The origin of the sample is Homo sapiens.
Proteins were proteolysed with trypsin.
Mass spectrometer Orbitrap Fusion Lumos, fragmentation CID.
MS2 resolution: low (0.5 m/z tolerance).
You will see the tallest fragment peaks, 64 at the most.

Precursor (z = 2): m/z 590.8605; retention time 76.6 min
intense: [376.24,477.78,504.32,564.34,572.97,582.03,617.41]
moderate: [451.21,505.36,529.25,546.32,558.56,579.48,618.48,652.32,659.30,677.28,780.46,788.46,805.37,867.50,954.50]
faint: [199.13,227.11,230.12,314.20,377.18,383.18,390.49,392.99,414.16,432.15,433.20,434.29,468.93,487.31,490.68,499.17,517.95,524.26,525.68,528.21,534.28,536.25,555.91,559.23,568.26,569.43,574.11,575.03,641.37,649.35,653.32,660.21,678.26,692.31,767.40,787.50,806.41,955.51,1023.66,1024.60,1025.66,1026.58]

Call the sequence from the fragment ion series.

At charge 2+, a precursor m/z of 590.8605 gives a neutral mass of 1179.706 Da.

With water plus a proton (19.018) as the starting point, the y ladder from the C-terminus reads:
y1 376.24: +357.22 = K(+229.16)
y2 504.32: +128.08 = Q
y3 617.41: +113.09 = L/I
y4 780.46: +163.05 = Y
y5 867.50: +87.04 = S
y6 954.50: +87.00 = S
Subtract the last y ion from the whole peptide (MH+): 226.21 = perhaps E + P, or L/I + L/I (order unknown)

Here is the b series, read from the N-terminus and starting from a proton (1.007):
b2 227.11: +226.10 = perhaps E + P, or L/I + L/I (order unknown)
b3 314.20: +87.09 = S
b5 564.34: +250.14 = perhaps H + L/I, or S + Y (order unknown)
b6 677.28: +112.94 = L/I
b7 805.37: +128.09 = Q
Beyond the last b ion, up to the whole peptide (MH+, less water): 357.33 = K(+229.16)

Putting the steps together: (226.10 Da)SSYLQK(tmt). This is not a full sequence. Each L may be isoleucine.

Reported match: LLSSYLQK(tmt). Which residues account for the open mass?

- LL: calculated 226.168, observed 226.10
Total: 1179.707 Da calculated, 1179.706 Da from the precursor.

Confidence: 99%
Assignments: [(504.32, "y2"), (376.24, "y1"), (617.41, "y3"), (582.03, "p-H2O^2"), (564.34, "b5"), (477.78, "y6^2"), (677.28, "b6"), (546.32, "b5-H2O"), (805.37, "b7"), (954.50, "y6"), (780.46, "y4"), (659.30, "b6-H2O"), (618.48, "y3 M+1"), (505.36, "y2 M+1"), (867.50, "y5"), (788.46, "b7-NH3"), (536.25, "a5"), (227.11, "b2"), (806.41, "b7 M+1"), (955.51, "y6 M+1"), (787.50, "b7-H2O"), (487.31, "y2-NH3"), (377.18, "y1 M+1"), (534.28, "y7^2"), (678.26, "b6 M+1"), (660.21, "b6-H2O M+1"), (649.35, "a6"), (314.20, "b3"), (199.13, "a2"), (383.18, "b4-H2O")]